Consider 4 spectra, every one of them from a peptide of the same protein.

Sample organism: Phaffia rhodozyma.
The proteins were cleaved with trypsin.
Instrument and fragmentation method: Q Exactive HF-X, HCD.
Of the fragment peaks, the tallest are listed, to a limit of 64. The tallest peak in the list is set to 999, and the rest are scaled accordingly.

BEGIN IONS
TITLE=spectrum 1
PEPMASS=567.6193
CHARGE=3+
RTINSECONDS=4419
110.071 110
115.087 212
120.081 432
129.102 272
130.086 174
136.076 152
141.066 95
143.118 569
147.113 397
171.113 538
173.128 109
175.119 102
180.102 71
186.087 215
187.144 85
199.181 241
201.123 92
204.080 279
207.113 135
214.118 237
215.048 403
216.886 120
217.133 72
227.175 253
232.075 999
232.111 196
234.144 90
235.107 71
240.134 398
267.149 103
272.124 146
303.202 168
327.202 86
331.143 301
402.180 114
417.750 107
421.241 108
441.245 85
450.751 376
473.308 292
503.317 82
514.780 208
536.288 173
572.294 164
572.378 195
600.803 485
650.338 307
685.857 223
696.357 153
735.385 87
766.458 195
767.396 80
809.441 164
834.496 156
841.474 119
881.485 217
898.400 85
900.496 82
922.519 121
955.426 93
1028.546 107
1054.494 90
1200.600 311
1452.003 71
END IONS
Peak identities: 147.113 y1 | 303.202 y3 | 473.308 y5 | 572.378 y6 | 766.458 y8 | 881.485 y9 | 441.245 y9(2+) | 1028.546 y10 | 514.780 y10(2+) | 572.294 y11(2+) | 1200.600 y12 | 600.803 y12(2+) | 650.338 y13(2+) | 685.857 y14(2+) | 735.385 y15(2+) | 232.075 b2 | 331.143 b3 | 402.180 b4 | 129.102 y1-18 | 130.086 y1-17 | 204.080 a2 | 143.118 internal VA-28 | 171.113 internal VA | 272.124 internal VGD | 327.202 internal VAVG | 110.071 H immonium | 120.081 F immonium
Peptide: AC(+57.02)VAVGDFDGHVGLGVK
Estimated confidence: 99%

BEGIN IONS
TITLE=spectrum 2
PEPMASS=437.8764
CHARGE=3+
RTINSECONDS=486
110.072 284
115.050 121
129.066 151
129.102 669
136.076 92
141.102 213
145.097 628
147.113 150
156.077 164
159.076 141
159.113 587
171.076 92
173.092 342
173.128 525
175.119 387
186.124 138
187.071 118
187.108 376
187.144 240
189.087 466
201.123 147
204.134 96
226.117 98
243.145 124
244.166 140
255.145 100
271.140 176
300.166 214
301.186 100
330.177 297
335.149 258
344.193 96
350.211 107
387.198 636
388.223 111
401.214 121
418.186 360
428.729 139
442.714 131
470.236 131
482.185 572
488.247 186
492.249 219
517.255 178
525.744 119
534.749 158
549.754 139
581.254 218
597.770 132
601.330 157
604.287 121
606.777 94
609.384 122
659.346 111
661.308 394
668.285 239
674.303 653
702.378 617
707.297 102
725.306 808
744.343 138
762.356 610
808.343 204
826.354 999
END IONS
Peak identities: 175.119 y1 | 335.149 y2 | 482.185 y3 | 581.254 y4 | 668.285 y5 | 725.306 y6 | 826.354 y7 | 534.749 y8(2+) | 606.777 y10(2+) | 187.108 b2 | 418.186 y3-64 | 517.255 y4-64 | 604.287 y5-64 | 661.308 y6-64 | 707.297 y6-18 | 762.356 y7-64 | 808.343 y7-18 | 525.744 y8-18(2+) | 597.770 y10-18(2+) | 226.117 b3-18 | 159.113 a2 | 387.198 internal SGK(+114.04) | 401.214 internal GK(+114.04)T | 488.247 internal SGK(+114.04)T
Peptide: VSGK(+114.04)TGSVM(+15.99)C(+57.02)R
Estimated confidence: 99%

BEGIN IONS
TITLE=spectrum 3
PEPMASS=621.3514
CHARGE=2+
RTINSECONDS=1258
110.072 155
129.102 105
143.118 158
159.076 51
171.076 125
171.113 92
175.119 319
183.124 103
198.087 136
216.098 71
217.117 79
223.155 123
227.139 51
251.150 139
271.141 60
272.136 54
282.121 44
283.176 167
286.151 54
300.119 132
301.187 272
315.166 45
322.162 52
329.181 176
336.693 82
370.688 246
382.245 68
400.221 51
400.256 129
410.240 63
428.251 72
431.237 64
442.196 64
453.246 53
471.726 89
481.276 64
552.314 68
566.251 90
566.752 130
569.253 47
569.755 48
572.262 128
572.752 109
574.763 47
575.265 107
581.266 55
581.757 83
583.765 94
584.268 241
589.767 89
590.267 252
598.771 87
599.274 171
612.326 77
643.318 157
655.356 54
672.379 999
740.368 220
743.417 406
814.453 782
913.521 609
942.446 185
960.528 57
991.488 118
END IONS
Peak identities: 175.119 y1 | 672.379 y5 | 743.417 y6 | 814.453 y7 | 913.521 y8 | 159.076 b2 | 216.098 b3 | 329.181 b4 | 428.251 b5 | 655.356 y5-17 | 198.087 b3-18 | 410.240 b5-18 | 481.276 b6-18 | 552.314 b7-18 | 301.187 a4 | 400.256 a5 | 143.118 internal GI-28 | 171.113 internal GI
Peptide: GTGIVAAPASK(+114.04)R
Estimated confidence: 99%

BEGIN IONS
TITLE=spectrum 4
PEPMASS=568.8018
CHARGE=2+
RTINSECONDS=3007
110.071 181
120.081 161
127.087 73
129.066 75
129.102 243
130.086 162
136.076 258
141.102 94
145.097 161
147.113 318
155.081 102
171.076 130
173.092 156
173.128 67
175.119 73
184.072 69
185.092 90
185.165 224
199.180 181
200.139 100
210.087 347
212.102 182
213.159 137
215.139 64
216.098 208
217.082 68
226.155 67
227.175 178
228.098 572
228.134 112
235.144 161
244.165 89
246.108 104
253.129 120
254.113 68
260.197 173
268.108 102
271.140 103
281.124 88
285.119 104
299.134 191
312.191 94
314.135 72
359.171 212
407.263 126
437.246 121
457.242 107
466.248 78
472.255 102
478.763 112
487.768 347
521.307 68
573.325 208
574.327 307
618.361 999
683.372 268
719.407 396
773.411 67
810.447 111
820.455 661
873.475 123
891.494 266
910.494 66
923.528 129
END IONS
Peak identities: 147.113 y1 | 260.197 y2 | 407.263 y3 | 521.307 y4 | 618.361 y5 | 719.407 y6 | 820.455 y7 | 891.494 y8 | 246.108 b3 | 129.102 y1-18 | 130.086 y1-17 | 873.475 y8-18 | 437.246 y8-18(2+) | 487.768 y9-18(2+) | 228.098 b3-18 | 299.134 b4-18 | 145.097 internal TA-28 | 155.081 internal TA-18 | 173.092 internal TA | 212.102 internal PN | 359.171 internal PNF | 472.255 internal PNFL | 120.081 F immonium
Peptide: GSTATTPNFLK
Estimated confidence: 99%

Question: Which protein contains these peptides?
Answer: Small ribosomal subunit protein uS5 (rps2, Q9C1U8).

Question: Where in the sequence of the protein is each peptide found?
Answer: ACVAVGDFDGHVGLGVK (107-123), VSGKTGSVMCR (165-175), GTGIVAAPASKR (182-193), GSTATTPNFLK (209-219).

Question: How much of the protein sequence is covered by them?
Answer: Coverage: 51 of 262 residues, 19%.